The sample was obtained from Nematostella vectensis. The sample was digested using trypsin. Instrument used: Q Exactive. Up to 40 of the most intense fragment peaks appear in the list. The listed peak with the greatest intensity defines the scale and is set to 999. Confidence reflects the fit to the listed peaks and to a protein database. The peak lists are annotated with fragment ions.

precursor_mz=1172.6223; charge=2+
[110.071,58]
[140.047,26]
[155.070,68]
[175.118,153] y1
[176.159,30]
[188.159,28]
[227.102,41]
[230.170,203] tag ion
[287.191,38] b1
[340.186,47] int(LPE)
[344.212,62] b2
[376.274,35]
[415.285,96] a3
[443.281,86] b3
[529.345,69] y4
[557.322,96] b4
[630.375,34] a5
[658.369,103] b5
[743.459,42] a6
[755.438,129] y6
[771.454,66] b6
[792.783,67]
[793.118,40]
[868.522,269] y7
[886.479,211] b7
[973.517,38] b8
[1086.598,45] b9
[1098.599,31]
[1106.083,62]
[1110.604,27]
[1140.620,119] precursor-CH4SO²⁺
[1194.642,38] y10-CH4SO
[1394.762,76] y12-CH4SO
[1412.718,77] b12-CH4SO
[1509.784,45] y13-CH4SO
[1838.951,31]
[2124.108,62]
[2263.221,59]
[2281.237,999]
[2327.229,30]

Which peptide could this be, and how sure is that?
[+229.1629]-GGVNTIDSLM[+15.9949]QDLPELLQR
Estimated probability: 0.99

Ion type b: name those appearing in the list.
b1, b2, b3, b4, b5, b6, b7, b8 and b9.

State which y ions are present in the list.
y1, y4, y6 and y7.

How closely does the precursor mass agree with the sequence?
The calculated m/z comes out at 1172.6226, for an error of -0.3 ppm.

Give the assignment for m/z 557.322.
m/z 557.322 = b4; the first 4 residues (GGVN), charge 1+.